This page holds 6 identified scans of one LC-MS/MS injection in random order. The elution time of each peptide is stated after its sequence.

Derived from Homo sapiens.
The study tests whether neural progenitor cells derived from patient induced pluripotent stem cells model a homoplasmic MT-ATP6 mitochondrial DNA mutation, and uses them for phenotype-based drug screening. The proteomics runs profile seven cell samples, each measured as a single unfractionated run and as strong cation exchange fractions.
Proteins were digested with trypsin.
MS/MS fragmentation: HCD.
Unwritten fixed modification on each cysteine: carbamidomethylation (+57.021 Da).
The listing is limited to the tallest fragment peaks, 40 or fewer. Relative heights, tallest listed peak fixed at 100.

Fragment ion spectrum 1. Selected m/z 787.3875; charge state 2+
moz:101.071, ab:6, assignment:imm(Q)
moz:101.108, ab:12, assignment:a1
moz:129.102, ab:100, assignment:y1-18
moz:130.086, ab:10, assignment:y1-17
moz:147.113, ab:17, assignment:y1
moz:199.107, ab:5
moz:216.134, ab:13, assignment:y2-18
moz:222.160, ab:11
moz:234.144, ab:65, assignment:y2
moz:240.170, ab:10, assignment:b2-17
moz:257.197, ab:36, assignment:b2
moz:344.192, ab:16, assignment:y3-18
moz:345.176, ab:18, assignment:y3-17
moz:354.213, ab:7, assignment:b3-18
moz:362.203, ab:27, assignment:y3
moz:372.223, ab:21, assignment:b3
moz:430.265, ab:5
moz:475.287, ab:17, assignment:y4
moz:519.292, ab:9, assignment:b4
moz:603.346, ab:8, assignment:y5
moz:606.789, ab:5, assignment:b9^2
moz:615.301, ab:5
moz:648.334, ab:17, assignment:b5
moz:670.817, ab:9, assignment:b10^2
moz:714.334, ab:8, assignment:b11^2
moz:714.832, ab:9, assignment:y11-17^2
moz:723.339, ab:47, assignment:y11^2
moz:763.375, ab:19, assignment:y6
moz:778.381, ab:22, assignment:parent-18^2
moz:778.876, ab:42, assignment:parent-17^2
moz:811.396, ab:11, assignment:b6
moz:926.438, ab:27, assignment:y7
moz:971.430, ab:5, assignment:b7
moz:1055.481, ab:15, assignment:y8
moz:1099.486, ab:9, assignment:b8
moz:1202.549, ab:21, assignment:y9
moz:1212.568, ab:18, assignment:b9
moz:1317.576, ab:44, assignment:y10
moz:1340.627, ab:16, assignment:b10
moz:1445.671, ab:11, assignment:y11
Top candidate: KKDFEYCQLQSK (0.99)
Recorded at 24.4 min

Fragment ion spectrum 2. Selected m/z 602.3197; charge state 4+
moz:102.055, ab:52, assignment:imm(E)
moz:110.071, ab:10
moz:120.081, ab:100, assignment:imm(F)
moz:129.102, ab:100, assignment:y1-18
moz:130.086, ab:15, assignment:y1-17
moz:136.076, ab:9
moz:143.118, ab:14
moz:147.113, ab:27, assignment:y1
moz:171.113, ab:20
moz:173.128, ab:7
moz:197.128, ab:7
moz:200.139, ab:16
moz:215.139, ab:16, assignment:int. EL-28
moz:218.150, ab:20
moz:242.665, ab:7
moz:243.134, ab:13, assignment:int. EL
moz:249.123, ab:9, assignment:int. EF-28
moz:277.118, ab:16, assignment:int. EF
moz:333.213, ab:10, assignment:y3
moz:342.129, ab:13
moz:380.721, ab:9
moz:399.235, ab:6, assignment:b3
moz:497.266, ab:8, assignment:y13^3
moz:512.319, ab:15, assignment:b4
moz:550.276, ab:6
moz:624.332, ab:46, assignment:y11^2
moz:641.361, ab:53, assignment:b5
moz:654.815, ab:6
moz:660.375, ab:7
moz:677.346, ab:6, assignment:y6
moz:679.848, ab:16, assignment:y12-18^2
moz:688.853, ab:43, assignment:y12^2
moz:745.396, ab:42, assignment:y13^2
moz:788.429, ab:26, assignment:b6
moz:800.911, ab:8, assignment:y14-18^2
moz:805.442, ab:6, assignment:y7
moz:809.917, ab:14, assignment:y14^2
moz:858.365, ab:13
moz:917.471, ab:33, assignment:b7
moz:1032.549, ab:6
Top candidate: IRELEFELEGEQKKNTESVK (0.99)
Recorded at 43.0 min

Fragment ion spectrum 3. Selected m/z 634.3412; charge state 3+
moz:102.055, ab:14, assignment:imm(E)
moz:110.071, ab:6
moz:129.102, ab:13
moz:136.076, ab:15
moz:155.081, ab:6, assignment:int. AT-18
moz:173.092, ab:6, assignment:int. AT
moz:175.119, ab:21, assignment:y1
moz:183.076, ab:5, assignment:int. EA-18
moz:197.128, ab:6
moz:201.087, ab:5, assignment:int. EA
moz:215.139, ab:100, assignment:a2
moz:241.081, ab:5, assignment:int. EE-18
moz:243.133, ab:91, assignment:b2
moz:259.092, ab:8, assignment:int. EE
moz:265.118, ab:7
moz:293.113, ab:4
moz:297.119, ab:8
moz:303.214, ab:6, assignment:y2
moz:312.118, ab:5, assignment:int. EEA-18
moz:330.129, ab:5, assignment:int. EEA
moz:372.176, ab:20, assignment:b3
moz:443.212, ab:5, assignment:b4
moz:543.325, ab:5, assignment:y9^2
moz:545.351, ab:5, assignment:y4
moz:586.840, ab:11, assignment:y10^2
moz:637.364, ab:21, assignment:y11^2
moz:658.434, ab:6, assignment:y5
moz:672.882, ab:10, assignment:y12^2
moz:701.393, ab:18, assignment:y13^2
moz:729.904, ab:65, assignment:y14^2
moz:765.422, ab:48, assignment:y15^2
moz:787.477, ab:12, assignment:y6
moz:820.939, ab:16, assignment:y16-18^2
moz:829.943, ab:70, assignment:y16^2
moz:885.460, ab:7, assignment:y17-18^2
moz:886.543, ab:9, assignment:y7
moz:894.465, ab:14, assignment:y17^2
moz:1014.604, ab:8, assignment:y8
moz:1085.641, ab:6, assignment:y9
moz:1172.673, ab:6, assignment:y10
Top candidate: LEEAGGATSAQVELNKKR (0.99)
Recorded at 24.7 min

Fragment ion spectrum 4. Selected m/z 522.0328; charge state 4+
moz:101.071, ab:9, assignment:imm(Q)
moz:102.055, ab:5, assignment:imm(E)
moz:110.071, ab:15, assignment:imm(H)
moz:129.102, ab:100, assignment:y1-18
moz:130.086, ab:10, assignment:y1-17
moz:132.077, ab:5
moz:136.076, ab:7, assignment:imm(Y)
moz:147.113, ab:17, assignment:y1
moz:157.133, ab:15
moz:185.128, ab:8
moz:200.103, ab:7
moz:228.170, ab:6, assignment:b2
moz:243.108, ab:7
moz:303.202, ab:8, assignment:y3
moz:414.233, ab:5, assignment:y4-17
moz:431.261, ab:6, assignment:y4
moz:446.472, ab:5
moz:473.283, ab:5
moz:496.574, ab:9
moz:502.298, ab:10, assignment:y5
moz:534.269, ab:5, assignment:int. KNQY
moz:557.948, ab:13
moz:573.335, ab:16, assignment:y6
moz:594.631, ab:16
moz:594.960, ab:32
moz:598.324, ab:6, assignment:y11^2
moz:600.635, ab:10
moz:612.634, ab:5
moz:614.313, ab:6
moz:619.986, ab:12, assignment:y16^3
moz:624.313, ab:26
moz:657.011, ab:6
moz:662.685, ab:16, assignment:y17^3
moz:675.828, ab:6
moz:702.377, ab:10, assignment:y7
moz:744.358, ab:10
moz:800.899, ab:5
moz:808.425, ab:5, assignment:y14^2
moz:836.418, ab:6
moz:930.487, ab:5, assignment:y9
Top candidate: VKNQYEKHKEVEAAQGVK (0.99)
Recorded at 19.2 min

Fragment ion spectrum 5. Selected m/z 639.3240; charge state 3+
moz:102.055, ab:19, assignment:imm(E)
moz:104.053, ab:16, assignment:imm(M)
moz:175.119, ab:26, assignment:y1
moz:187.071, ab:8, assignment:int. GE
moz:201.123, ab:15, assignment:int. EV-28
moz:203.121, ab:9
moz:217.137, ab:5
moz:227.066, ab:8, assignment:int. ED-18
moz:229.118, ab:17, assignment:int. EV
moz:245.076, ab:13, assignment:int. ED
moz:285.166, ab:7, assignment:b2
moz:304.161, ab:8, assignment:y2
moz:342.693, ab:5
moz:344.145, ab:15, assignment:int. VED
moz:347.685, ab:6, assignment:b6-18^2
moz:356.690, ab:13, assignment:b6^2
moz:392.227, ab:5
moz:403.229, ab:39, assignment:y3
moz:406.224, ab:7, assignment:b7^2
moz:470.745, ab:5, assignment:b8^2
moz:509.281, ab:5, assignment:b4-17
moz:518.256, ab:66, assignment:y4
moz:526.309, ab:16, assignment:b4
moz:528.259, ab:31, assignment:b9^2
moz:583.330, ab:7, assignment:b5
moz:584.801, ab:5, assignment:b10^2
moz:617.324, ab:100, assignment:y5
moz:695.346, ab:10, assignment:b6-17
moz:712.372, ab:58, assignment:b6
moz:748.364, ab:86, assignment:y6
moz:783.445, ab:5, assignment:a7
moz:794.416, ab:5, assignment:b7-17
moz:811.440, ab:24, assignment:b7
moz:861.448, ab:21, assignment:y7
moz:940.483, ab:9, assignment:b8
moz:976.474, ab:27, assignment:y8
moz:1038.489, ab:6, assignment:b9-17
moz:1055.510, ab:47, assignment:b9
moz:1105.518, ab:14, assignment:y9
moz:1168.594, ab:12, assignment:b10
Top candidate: QRLQGEVEDLMVDVER (0.99)
Recorded at 97.0 min

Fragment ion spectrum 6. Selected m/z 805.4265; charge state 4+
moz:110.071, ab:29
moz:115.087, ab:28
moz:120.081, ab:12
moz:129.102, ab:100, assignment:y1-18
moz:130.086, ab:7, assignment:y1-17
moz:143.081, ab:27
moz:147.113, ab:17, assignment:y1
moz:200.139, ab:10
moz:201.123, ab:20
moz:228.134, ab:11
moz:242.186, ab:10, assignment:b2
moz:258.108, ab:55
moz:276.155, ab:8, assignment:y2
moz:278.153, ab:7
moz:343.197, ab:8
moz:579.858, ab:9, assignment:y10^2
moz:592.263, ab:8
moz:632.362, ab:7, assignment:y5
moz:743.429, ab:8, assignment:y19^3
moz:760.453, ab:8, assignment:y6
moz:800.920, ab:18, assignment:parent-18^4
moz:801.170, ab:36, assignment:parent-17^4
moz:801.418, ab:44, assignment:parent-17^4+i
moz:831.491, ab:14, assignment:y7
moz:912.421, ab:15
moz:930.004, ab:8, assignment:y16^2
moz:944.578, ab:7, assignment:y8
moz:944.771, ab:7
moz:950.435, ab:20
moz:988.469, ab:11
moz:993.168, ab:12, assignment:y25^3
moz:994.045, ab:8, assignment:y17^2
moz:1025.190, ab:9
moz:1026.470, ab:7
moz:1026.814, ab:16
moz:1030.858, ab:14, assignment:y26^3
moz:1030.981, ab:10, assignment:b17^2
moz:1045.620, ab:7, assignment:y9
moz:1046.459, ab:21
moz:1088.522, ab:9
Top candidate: KLEDECSELKKDIDDLELTLAKVEKEK (0.99)
Recorded at 138.5 min